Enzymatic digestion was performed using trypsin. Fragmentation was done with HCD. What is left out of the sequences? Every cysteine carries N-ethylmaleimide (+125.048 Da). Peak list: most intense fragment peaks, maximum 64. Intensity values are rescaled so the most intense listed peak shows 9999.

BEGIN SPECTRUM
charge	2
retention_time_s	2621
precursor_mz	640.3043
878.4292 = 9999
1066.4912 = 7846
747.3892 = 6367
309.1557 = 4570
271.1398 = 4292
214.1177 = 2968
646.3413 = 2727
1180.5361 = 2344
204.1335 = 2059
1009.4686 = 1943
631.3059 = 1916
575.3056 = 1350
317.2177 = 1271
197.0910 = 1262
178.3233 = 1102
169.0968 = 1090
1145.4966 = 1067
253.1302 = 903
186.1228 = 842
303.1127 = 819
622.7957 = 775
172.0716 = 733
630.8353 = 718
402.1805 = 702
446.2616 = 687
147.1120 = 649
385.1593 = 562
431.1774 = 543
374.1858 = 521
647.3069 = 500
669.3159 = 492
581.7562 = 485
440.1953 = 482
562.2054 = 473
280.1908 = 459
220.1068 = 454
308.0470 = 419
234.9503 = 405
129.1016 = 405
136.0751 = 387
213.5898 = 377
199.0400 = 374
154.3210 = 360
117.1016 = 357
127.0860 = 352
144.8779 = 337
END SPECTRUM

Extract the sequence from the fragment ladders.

The precursor, m/z 640.3043 with charge state 2+, has neutral mass 1278.594 Da.

Take water plus a proton (19.018) as the start and read the y series from the C-terminus:
y1 147.1120: +128.0942 = K
y2 204.1335: +57.0215 = G
y3 317.2177: +113.0842 = L/I
y4 446.2616: +129.0439 = E
y5 575.3056: +129.0440 = E
y6 646.3413: +71.0357 = A
y7 747.3892: +101.0479 = T
y8 878.4292: +131.0400 = M
y9 1009.4686: +131.0394 = M
y10 1066.4912: +57.0226 = G
y11 1180.5361: +114.0449 = N
MH+ minus the last y ion: 99.07 = V

The b series is read from the N-terminus and starts from a proton (1.007):
b2 214.1177: +213.1104 = a gap consistent with G + R, or N + V
b3 271.1398: +57.0221 = G
b4 402.1805: +131.0407 = M

Spectrum assigned to VNGMMTAEEIGK (calc. 1278.595 Da). The ladders do not distinguish L from I.

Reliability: 99%
Peak annotations: 129.1016 y1-H2O | 147.1120 y1 | 172.0716 internal NG | 186.1228 a2 | 197.0910 b2-NH3 | 204.1335 y2 | 214.1177 b2 | 253.1302 b3-H2O | 271.1398 b3 | 303.1127 internal NGM | 317.2177 y3 | 374.1858 a4 | 402.1805 b4 | 431.1774 internal TAEE | 446.2616 y4 | 575.3056 y5 | 631.3059 precursor-H2O++ | 646.3413 y6 | 747.3892 y7 | 878.4292 y8 | 1009.4686 y9 | 1066.4912 y10 | 1180.5361 y11